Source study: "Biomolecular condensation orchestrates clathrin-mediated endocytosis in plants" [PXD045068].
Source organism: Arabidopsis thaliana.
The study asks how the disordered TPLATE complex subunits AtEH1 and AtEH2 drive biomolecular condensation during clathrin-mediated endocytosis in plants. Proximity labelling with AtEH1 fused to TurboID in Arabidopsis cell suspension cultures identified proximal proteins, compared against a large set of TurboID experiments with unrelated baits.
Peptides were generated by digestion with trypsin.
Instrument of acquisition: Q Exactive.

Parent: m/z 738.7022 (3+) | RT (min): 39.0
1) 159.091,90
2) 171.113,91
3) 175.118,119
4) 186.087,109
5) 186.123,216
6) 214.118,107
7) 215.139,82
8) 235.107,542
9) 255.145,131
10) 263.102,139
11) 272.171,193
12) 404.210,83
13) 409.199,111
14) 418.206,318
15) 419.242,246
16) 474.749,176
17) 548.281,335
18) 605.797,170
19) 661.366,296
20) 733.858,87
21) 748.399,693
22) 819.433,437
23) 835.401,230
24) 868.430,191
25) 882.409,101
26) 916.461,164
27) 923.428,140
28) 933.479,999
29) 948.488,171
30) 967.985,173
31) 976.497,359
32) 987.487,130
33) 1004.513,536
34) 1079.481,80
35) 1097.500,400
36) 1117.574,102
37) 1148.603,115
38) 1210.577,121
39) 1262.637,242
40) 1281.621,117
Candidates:
1. DFPLSHGQTNLANASLEFPR | very strong, 99%
Elemental formula: C98H148N28O31 | Share of listed intensity explained: 71% | Measured neutral mass: 2213.085 Da | Order not shown by the fragments: D1-F2, P3-Q8, T9-N10
Peak assignments:
1) 159.091,90 ?
2) 171.113,91 ?
3) 175.118,119 y1
4) 186.087,109 internal GQ
5) 186.123,216 ?
6) 214.118,107 ?
7) 215.139,82 ?
8) 235.107,542 a2
9) 255.145,131 y2-NH3
10) 263.102,139 b2
11) 272.171,193 y2
12) 404.210,83 ?
13) 409.199,111 ?
14) 418.206,318 ?
15) 419.242,246 y3
16) 474.749,176 ?
17) 548.281,335 y4
18) 605.797,170 b11^2
19) 661.366,296 y5
20) 733.858,87 b14^2
21) 748.399,693 y6
22) 819.433,437 y7
23) 835.401,230 ?
24) 868.430,191 ?
25) 882.409,101 b8
26) 916.461,164 ?
27) 923.428,140 ?
28) 933.479,999 y8
29) 948.488,171 ?
30) 967.985,173 y18-NH3^2
31) 976.497,359 y18^2
32) 987.487,130 y9-NH3
33) 1004.513,536 y9
34) 1079.481,80 b10-H2O
35) 1097.500,400 b10
36) 1117.574,102 ?
37) 1148.603,115 ?
38) 1210.577,121 b11
39) 1262.637,242 ?
40) 1281.621,117 b12